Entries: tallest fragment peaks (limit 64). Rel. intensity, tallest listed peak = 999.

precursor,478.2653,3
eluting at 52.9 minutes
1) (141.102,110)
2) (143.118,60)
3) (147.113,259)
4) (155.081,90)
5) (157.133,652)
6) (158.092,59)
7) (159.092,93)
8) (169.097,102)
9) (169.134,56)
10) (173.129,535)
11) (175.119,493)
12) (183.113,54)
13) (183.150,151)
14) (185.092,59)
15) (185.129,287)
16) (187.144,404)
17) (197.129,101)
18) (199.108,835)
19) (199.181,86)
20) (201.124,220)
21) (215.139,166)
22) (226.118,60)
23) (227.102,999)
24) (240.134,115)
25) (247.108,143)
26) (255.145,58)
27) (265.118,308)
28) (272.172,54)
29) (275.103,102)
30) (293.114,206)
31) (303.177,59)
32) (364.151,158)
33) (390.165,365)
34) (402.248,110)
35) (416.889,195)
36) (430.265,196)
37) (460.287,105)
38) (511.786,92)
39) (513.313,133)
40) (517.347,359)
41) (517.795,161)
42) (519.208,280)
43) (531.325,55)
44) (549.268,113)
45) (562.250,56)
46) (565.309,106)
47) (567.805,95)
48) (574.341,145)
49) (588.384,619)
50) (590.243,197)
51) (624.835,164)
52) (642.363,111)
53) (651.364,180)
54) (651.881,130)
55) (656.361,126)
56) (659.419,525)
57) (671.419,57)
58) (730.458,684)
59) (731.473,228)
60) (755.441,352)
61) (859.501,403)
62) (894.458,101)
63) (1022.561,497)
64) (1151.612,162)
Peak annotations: y1 147.11 | y4 517.35 | y5 588.38 | y6 659.42 | y7 730.46 | y8 859.50 | y9 1022.56 | y9^2 511.79 | y10 1151.61 | y11^2 624.84 | y11^3 416.89 | b2 185.13 | a2 157.13 | int YEA 364.15 | int PEY 390.17 | int PEYE 519.21 | int PEYEA 590.24
Possible identities: {"LAPEYEAAATRLK": "99%"}
Monoisotopic mass: 1431.7722 Da
Precursor error: +1.3 ppm
Intensity explained: 41%
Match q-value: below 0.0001
Taxon: Equus caballus
Neutral mass: 1431.774 Da
Residues whose order the peaks leave open: L1-A2, T10-L12

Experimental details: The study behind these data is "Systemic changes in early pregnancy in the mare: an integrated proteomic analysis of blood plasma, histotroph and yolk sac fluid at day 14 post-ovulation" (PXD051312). Derived from Equus caballus. The digesting enzyme was trypsin. Ion dissociation was performed by HCD.